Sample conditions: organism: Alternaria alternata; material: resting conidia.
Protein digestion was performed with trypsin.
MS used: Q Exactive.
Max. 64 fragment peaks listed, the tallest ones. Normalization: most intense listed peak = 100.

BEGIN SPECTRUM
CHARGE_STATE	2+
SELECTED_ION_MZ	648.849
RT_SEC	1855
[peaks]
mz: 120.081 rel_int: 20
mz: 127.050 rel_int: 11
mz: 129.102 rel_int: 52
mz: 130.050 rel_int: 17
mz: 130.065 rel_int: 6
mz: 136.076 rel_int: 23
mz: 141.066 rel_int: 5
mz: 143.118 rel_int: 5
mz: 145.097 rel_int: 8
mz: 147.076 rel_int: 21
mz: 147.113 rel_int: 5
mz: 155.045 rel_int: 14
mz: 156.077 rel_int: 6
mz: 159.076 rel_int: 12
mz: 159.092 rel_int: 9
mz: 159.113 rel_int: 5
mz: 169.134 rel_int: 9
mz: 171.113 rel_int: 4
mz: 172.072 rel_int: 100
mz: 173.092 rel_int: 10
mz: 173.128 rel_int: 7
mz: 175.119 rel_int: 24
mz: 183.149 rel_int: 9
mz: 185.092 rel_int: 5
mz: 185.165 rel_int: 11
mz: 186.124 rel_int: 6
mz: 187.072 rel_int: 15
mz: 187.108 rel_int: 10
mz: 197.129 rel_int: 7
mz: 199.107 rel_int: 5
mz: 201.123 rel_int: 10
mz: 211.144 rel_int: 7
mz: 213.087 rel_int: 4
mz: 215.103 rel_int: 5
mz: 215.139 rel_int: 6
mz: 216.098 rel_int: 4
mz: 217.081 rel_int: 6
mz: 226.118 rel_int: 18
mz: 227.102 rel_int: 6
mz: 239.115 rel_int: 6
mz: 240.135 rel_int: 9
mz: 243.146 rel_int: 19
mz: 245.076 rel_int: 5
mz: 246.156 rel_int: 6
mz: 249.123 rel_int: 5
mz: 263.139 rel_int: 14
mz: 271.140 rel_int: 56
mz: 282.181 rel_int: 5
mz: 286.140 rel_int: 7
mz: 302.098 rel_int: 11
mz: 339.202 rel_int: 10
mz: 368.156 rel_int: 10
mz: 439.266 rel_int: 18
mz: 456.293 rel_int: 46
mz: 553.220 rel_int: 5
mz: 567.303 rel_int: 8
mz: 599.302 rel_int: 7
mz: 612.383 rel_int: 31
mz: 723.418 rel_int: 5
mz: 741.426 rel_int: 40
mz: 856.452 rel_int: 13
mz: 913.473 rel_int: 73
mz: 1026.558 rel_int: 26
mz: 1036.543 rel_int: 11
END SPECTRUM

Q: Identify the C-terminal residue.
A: The residue is arginine (R).

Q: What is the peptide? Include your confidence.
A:
#1 GNVIGDEGVPIAR (0.99)

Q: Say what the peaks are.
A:
- int IG-CO, 143.118
- b2-NH3, 155.045
- int EG-CO, 159.076
- int VP-CO, 169.134
- int IG, 171.113
- b2, 172.072
- y1, 175.119
- int PI-CO, 183.149
- int EG, 187.072
- int VP, 197.129
- int PI, 211.144
- int DE-CO, 217.081
- a3, 243.146
- int DE, 245.076
- y2, 246.156
- b3, 271.140
- int PIA, 282.181
- int IGD, 286.140
- int GDE, 302.098
- y4-NH3, 439.266
- y4, 456.293
- y6, 612.383
- y7-H2O, 723.418
- y7, 741.426
- y8, 856.452
- y9, 913.473
- y10, 1026.558